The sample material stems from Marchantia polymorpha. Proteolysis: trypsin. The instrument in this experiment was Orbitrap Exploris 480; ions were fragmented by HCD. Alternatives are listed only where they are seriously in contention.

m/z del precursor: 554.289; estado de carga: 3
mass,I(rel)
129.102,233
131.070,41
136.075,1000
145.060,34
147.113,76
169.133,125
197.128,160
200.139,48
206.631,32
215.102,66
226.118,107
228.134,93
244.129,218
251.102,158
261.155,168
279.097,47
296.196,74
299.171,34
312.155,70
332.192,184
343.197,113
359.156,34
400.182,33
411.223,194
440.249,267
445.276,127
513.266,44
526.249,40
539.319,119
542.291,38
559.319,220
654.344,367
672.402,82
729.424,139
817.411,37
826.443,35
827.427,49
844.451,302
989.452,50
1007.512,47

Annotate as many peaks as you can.
y1-H2O = 129.102, immonium Y = 136.075, y1 = 147.113, int PV-CO = 169.133, int PV = 197.128, int LN-CO = 200.139, int VD = 215.102, b2-H2O = 226.118, int LN = 228.134, b2 = 244.129, int DY-CO = 251.102, y2 = 261.155, int DY = 279.097, int PVV = 296.196, int NLA = 299.171, int DPV = 312.155, y3 = 332.192, int N[+0.9840]GLN = 400.182, int DPVV = 411.223, b4 = 440.249, y4 = 445.276, b5 = 539.319, y5-NH3 = 542.291, y5 = 559.319, b6 = 654.344, y6 = 672.402, y7 = 729.424, b7 = 817.411, y8-NH3 = 827.427, y8 = 844.451, b9 = 989.452, y9 = 1007.512

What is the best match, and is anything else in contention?
KDPVVDYN[+0.9840]GLNLANK
ID confidence: 0.99
Alternative assignments: none